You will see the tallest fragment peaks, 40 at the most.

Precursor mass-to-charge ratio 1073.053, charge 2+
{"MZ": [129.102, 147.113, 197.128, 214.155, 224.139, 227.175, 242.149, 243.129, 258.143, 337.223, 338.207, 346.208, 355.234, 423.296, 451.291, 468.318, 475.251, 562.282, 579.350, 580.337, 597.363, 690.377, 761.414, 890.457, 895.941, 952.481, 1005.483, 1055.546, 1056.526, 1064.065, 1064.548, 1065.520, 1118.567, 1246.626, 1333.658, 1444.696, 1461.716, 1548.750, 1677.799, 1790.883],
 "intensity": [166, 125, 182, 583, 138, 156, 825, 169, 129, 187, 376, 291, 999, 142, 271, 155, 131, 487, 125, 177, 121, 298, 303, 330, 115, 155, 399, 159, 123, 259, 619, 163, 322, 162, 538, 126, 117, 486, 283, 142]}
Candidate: QLLLESQSQLDEAKSEAQK (very strong, 99%)
Matched intensity: 89%
Cleavages seen: 16 of 18
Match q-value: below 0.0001
Organism: Mus musculus
Neutral mass: 2144.091 Da
Order taken from the database: Q1-L2, A17-Q18
What each peak is: [(129.10, "y1-H2O"), (147.11, "y1"), (214.16, "a2"), (224.14, "b2-H2O"), (227.18, "int LL"), (242.15, "b2"), (258.14, "y2-NH3"), (337.22, "b3-H2O"), (338.21, "b3-NH3"), (346.21, "y3"), (355.23, "b3"), (451.29, "b4-NH3"), (468.32, "b4"), (475.25, "y4"), (562.28, "y5"), (579.35, "b5-H2O"), (580.34, "b5-NH3"), (597.36, "b5"), (690.38, "y6"), (761.41, "y7"), (890.46, "y8"), (895.94, "y16++"), (952.48, "y17++"), (1005.48, "y9"), (1064.55, "precursor-NH3++"), (1118.57, "y10"), (1246.63, "y11"), (1333.66, "y12"), (1444.70, "y13-NH3"), (1461.72, "y13"), (1548.75, "y14"), (1677.80, "y15"), (1790.88, "y16")]

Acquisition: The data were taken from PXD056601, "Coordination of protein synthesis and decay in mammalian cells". Sampled organism(s): Mus musculus. For digestion, trypsin was used. The instrument was Orbitrap Exploris 480, and the fragmentation method was HCD.